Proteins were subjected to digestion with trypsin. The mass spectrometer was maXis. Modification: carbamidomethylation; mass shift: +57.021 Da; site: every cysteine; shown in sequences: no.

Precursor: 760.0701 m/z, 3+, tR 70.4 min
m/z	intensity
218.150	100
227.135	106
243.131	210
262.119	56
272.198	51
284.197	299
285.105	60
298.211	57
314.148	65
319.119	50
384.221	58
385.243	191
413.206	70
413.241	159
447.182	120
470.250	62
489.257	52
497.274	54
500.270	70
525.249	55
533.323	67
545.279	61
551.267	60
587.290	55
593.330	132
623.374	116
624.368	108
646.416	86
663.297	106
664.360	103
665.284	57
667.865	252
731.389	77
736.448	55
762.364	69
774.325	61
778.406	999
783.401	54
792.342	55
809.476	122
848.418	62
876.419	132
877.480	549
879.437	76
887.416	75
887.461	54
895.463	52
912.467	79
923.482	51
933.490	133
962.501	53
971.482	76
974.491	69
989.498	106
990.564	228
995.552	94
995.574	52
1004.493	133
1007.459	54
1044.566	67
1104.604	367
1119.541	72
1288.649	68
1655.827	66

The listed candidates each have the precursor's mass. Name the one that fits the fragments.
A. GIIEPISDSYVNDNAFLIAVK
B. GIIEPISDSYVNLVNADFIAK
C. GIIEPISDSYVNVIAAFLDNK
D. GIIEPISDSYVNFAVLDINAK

It's B: GIIEPISDSYVNLVNADFIAK.

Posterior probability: 99%
Interpreted peaks: {"218.150": "y2", "284.197": "b3", "385.243": "a4", "413.206": "internal PISD", "413.241": "b4", "593.330": "y5", "623.374": "b6", "663.297": "internal PISDSY", "664.360": "y6", "778.406": "y7", "877.480": "y8", "912.467": "b9", "933.490": "y17 2+", "989.498": "y18-NH3 2+", "990.564": "y9", "1104.604": "y10", "1288.649": "b12", "1655.827": "y15"}